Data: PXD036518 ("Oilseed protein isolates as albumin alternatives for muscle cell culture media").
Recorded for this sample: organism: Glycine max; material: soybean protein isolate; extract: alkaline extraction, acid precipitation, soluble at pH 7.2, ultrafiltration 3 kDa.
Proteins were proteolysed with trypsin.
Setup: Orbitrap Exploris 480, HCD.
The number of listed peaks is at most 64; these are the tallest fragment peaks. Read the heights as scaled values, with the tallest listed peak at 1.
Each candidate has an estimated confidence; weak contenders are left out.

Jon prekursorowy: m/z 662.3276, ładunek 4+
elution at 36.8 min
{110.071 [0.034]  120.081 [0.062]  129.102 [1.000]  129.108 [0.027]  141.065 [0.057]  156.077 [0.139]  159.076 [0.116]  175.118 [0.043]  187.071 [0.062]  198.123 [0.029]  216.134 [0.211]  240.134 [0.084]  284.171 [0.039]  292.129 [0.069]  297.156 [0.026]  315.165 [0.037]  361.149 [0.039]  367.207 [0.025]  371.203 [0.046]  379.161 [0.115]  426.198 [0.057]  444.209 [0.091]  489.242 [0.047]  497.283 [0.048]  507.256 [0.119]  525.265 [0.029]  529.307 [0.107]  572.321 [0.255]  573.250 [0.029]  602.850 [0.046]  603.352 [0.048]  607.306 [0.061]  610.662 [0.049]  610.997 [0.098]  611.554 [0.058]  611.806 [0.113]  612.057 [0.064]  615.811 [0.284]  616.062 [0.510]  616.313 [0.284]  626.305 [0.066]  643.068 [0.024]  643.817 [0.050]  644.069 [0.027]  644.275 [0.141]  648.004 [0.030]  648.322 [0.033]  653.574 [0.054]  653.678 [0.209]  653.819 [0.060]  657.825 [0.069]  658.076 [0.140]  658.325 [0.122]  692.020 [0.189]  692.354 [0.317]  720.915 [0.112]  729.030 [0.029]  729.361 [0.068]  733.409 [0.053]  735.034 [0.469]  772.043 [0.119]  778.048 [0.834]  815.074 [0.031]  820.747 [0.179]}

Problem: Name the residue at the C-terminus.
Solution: Arginine (R).

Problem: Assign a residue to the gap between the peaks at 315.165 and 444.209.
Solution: The peaks are 129.044 apart, matching glutamate (E) with residue mass 129.043.

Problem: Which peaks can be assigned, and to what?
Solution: {"imm. F": 120.081, "a2+": 159.076, "y1+": 175.118, "b2+": 187.071, "b3-H2O+": 297.156, "b3+": 315.165, "y6-NH3++": 367.207, "b4-H2O+": 426.198, "b4+": 444.209, "y4+": 497.283, "y13+++": 529.307, "y14+++": 572.321, "b5+": 573.250, "y10++": 602.850, "y10++ isotope": 603.352, "y15+++": 610.662, "y15+++ isotope": 610.997, "y20++++": 615.811, "y20++++ isotope": 616.062, "y20++++ 2nd isotope": 616.313, "y16+++": 653.678, "prec-H2O++++": 657.825, "prec-NH3++++": 658.076, "prec-NH3++++ isotope": 658.325, "y17+++": 692.020, "y17+++ isotope": 692.354, "y12-NH3++": 720.915, "y6-NH3+": 733.409, "y18+++": 735.034, "y19+++": 778.048, "y20+++": 820.747}

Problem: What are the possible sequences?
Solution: GEKEEDEDEQPRPIPFPRPQPR (firm)